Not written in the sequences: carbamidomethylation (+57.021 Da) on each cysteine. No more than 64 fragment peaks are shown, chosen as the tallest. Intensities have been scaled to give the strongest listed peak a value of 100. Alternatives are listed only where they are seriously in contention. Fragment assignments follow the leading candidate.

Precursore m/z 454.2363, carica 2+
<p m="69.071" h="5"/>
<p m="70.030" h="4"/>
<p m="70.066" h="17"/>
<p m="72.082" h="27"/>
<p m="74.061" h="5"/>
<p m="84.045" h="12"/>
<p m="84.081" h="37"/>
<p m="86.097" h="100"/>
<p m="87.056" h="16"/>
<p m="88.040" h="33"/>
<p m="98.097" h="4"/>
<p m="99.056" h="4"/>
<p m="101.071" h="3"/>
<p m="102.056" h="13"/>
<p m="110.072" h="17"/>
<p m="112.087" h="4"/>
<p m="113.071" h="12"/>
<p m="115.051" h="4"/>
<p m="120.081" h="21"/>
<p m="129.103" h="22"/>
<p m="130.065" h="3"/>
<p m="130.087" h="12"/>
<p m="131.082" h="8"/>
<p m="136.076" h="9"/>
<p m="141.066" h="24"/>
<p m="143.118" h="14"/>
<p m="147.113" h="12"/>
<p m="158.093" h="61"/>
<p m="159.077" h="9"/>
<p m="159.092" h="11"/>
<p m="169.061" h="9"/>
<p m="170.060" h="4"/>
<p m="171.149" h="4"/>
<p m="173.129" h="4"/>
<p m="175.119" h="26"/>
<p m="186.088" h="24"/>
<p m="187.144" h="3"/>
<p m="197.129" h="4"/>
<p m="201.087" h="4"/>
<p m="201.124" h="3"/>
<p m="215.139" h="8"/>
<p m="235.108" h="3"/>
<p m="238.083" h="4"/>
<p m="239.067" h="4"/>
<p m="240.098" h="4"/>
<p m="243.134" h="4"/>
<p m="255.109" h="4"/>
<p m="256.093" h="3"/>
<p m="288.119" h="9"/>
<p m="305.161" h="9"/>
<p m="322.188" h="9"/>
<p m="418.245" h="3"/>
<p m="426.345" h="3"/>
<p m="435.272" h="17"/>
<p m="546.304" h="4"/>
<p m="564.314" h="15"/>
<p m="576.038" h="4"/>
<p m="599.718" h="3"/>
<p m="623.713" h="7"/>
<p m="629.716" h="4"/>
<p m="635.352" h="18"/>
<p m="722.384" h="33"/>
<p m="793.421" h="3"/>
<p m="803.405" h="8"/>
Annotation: Imm-E-H2O (84.045), Imm-L/I (86.097), a1 (87.056), Imm-E (102.056), Imm-R-NH3 (112.087), Imm-F (120.081), internal AS-CO (131.082), internal AS-H2O (141.066), a2 (158.093), internal AS (159.077), b2-NH3 (169.061), y1 (175.119), b2 (186.088), internal AE (201.087), internal EL-CO (215.139), internal EL (243.134), b3-H2O (255.109), b3-NH3 (256.093), internal SAE (288.119), y2-NH3 (305.161), y2 (322.188), y3-NH3 (418.245), y3 (435.272), y4-H2O (546.304), y4 (564.314), y5 (635.352), y6 (722.384), y7 (793.421)
Sequence: NASAELFR
Confidence: near certain, 99%
Not ruled out: -
Formula: C39H62N12O13 | Calculated mass: 906.4559 Da | Backbone bonds with an ion: 7 of 7

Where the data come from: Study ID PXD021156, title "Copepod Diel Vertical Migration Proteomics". Recorded for this sample: organism: Pleuromamma xiphias; material: whole body (single copepod); setting: open ocean, subtropical Atlantic, plankton tow. Digested with trypsin. Acquired on Q Exactive with HCD.